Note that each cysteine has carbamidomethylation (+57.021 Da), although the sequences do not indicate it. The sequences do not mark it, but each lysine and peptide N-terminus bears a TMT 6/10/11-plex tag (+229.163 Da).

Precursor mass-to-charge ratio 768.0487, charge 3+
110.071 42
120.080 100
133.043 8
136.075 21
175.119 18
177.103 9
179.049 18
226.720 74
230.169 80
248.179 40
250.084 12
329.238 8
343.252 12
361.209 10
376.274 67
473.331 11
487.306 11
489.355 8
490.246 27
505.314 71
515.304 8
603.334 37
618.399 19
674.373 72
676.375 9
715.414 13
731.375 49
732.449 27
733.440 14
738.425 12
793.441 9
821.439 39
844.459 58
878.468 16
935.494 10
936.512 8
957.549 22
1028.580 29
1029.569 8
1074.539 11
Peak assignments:
* 376.27 = y1
* 505.31 = y2
* 618.40 = y3
* 732.45 = y4
* 361.21 = b1
* 490.25 = b2
* 603.33 = b3
* 674.37 = b4
* 821.44 = b5
* 878.47 = b6
* 935.49 = b7
* 487.31 = y2-18
* 715.41 = y4-17
* 793.44 = a5
* 120.08 = immonium F
* 230.17 = intact tag
* 733.44 = y4+i
* 936.51 = b7+i
Matches:
  MELAFGGNDDSGFNIEK [99%]
Precursor mass error: -4.8 ppm
Bond coverage: 11 of 16
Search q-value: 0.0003
Precursor neutral mass: 2301.124 Da
Order taken from the database: N8-F13

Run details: This sample is of Arabidopsis thaliana origin. Sample details: material: whole seedlings. Protein digestion was performed with trypsin. Fragmentation by HCD; spectra measured on Q Exactive.